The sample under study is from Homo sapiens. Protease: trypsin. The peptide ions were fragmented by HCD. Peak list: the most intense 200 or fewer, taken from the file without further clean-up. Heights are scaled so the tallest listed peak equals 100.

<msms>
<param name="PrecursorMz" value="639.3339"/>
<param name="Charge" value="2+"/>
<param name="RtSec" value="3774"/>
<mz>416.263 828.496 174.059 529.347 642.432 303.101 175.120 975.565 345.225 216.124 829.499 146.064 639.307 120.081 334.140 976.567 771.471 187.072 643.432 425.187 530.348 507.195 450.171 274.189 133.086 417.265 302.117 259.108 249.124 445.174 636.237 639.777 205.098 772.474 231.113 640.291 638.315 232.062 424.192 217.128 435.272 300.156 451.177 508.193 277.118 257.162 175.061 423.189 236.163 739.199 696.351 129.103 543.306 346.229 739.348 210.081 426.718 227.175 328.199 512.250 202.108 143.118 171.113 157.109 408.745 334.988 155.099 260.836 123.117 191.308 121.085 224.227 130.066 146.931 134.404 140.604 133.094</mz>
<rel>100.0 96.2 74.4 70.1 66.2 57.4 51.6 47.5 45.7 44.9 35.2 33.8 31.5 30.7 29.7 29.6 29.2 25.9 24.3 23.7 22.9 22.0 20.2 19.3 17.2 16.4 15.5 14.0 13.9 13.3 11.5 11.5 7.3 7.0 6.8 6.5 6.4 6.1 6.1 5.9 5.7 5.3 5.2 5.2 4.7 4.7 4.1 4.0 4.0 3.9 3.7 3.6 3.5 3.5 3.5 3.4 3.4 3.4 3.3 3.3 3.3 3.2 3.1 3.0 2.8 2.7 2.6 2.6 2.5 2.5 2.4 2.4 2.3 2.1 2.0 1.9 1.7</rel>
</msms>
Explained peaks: 120.081 (Imm-F) | 121.085 (Imm-F iso1) | 143.118 (internal AV-CO) | 157.109 (y1-H2O) | 171.113 (internal AV) | 175.120 (y1) | 187.072 (internal GE) | 205.098 (internal FG) | 227.175 (internal LL) | 257.162 (y2-NH3) | 274.189 (y2) | 300.156 (internal GEL) | 328.199 (y3-NH3) | 334.140 (internal FGE) | 345.225 (y3) | 346.229 (y3 iso1) | 416.263 (y4) | 417.265 (y4 iso1) | 529.347 (y5) | 530.348 (y5 iso1) | 543.306 (y10-H2O^2) | 642.432 (y6) | 643.432 (y6 iso1) | 771.471 (y7) | 772.474 (y7 iso1) | 828.496 (y8) | 829.499 (y8 iso1) | 975.565 (y9) | 976.567 (y9 iso1)
Match: [Carbamyl]-MQFGELLAAVR
How sure: highly likely
Precursor error: -5.1 ppm | Share of listed intensity explained: 60% | Precursor neutral mass: 1276.653 Da | Order not shown by the fragments: M1-Q2